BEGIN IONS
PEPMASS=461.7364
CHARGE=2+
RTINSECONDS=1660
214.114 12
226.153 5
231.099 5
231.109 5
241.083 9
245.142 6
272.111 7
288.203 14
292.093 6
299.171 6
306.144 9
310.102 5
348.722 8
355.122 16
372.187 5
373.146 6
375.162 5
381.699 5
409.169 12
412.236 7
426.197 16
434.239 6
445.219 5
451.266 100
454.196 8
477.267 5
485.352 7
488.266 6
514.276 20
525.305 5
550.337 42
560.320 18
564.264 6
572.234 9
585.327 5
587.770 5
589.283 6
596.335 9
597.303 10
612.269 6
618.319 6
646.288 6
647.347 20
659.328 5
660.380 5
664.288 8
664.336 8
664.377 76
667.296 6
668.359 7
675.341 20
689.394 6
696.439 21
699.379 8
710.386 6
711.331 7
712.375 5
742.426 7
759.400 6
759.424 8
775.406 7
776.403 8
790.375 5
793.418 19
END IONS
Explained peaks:
  288.203 y2
  451.266 y3
  550.337 y4
  664.377 y5
  793.418 y6
  434.239 y3-17
  647.347 y5-17
  775.406 y6-18
  241.083 b2-18
  355.122 b3-18
  454.196 b4-18
  231.099 a2
First choice: EENVYLR
Match confidence: 99%
Also possible: nothing close
Mods: none
Theoretical neutral mass: 921.4556 Da
Precursor mass error: +2.9 ppm
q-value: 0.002
Measured neutral mass: 921.458 Da
Order not fixed by the main ion series: L6-R7

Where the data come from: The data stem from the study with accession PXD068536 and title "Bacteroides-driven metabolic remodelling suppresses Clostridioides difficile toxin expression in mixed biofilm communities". The origin of the sample is Phocaeicola dorei CL02T00C15. Experimental condition: strain: CL02T00C15; medium: SAB+ broth. The digest was prepared with trypsin. Measurements were performed with timsTOF Pro as the instrument.